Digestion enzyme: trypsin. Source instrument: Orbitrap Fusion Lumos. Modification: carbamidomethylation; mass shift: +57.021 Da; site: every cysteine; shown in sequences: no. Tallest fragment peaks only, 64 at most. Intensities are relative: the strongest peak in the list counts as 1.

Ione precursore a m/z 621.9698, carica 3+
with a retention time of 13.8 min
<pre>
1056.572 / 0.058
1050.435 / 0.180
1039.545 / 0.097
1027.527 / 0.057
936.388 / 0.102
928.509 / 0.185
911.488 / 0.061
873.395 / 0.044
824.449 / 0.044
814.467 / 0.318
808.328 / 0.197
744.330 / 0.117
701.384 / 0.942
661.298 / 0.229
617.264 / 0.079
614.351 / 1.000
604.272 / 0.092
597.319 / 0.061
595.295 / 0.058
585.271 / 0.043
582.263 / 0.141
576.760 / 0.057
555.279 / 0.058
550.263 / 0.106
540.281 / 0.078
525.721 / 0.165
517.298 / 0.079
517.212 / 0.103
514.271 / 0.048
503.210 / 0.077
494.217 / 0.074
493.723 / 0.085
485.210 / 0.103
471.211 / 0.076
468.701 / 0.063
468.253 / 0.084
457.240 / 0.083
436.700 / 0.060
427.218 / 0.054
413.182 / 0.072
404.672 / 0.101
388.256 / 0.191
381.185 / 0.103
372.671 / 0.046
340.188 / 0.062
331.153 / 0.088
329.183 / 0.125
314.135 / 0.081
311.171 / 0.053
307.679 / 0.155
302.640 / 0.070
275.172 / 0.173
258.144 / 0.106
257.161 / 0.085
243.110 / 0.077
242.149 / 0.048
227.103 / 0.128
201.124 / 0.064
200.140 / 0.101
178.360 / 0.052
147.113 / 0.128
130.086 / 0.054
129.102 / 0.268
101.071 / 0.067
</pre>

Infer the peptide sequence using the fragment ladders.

Precursor neutral mass is 1862.888 Da (m/z 621.9698, charge state 3+).

y ions, from the C-terminus, starting at water plus a proton (19.018):
y1 147.113: +128.095 = K
y2 275.172: +128.059 = Q
y3 388.256: +113.084 = L/I
y4 517.298: +129.042 = E
y5 614.351: +97.053 = P
y6 701.384: +87.033 = S
y7 814.467: +113.083 = L/I
y8 928.509: +114.042 = N
y9 1056.572: +128.063 = Q
Remainder from the last y ion to MH+: 807.32 = a stretch that the mass alone does not identify

b ladder, read from the N-terminal end, beginning with a proton (1.007):
b2 200.140: +199.133 = a gap that fits A + K (order open)
b3 329.183: +129.043 = E
b4 457.240: +128.057 = Q
b5 604.272: +147.032 = M(+15.99)
b6 661.298: +57.026 = G
b7 808.328: +147.030 = M(+15.99)
b8 936.388: +128.060 = Q
b9 1050.435: +114.047 = N

From these steps alone: [199.133]EQM(+15.99)GM(+15.99)QNLSPELQK. L is written for L/I.

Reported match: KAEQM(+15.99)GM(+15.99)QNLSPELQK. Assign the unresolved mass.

199.133 = KA (calculated 199.132)
Peptide mass: 1862.887 Da (calculated).

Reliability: 99%
Marked peaks: immonium Q 101.07, y1-H2O 129.10, y1-NH3 130.09, y1 147.11, b2 200.14, int(LS) 201.12, int(PE) 227.10, int(LQ) 242.15, int(QN) 243.11, y2-H2O 257.16, y2-NH3 258.14, y2 275.17, b5++ 302.64, y5++ 307.68, b3-H2O 311.17, int(SPE) 314.14, b3 329.18, b6++ 331.15, int(PEL) 340.19, y3 388.26, b7++ 404.67, int(LSPE) 427.22, b4 457.24, b8++ 468.70, b9-NH3++ 517.21, y4 517.30, b9++ 525.72, b5-CH4SO 540.28, b10++ 582.26, y5-NH3 597.32, b5 604.27, y5 614.35, b11-NH3++ 617.26, b6 661.30, y6 701.38, b7-CH4SO 744.33, b7 808.33, y7 814.47, y8-NH3 911.49, y8 928.51, b8 936.39, y9-NH3 1039.55, b9 1050.44, y9 1056.57